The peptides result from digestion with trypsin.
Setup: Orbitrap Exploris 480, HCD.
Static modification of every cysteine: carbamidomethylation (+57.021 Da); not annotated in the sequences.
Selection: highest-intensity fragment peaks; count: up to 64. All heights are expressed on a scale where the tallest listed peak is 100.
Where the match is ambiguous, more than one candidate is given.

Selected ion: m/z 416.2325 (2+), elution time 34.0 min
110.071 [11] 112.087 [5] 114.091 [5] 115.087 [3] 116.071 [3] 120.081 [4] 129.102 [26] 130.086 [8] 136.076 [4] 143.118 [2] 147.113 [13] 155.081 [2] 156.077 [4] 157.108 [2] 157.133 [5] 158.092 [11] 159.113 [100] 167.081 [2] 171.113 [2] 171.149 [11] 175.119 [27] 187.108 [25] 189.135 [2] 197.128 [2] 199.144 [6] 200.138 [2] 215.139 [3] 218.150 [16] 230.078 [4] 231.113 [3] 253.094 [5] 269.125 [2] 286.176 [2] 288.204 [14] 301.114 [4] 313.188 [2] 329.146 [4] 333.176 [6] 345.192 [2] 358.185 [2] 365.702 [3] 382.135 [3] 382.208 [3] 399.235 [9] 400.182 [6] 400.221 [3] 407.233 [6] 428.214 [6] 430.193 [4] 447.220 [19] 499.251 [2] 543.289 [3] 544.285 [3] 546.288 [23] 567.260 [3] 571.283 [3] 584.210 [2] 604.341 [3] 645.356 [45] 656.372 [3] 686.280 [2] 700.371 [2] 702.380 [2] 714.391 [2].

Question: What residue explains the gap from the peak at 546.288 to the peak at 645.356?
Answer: It works out to 99.068, which fits valine (V) (residue mass 99.068).

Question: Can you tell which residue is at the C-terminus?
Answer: K, that is, lysine.

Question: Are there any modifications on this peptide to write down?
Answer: The answer is no.

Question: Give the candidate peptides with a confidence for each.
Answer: SVVVNDAK, 0.99

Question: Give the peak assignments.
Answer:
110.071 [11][?] 112.087 [5][?] 114.091 [5][?] 115.087 [3][?] 116.071 [3][?] 120.081 [4][?] 129.102 [26][y1-H2O] 130.086 [8][y1-NH3] 136.076 [4][?] 143.118 [2][?] 147.113 [13][y1] 155.081 [2][?] 156.077 [4][?] 157.108 [2][?] 157.133 [5][?] 158.092 [11][?] 159.113 [100][a2] 167.081 [2][?] 171.113 [2][?] 171.149 [11][int. VV-CO] 175.119 [27][?] 187.108 [25][b2] 189.135 [2][?] 197.128 [2][?] 199.144 [6][int. VV] 200.138 [2][y2-H2O] 215.139 [3][?] 218.150 [16][y2] 230.078 [4][int. ND] 231.113 [3][?] 253.094 [5][?] 269.125 [2][?] 286.176 [2][b3] 288.204 [14][?] 301.114 [4][int. NDA] 313.188 [2][int. VVN] 329.146 [4][int. VND] 333.176 [6][y3] 345.192 [2][?] 358.185 [2][?] 365.702 [3][?] 382.135 [3][?] 382.208 [3][?] 399.235 [9][?] 400.182 [6][int. VNDA] 400.221 [3][?] 407.233 [6][?] 428.214 [6][int. VVND] 430.193 [4][y4-NH3] 447.220 [19][y4] 499.251 [2][?] 543.289 [3][?] 544.285 [3][?] 546.288 [23][y5] 567.260 [3][?] 571.283 [3][?] 584.210 [2][?] 604.341 [3][?] 645.356 [45][y6] 656.372 [3][?] 686.280 [2][?] 700.371 [2][?] 702.380 [2][?] 714.391 [2][?].

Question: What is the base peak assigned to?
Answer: It is a2 at m/z 159.113: the first 2 residues (SV), charge 1+, minus CO.

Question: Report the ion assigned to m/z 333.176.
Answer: For m/z 333.176, the assignment is y3: the last 3 residues (DAK), charge 1+.

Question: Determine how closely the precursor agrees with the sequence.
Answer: The calculated m/z is 416.2322, so the error is +0.8 ppm.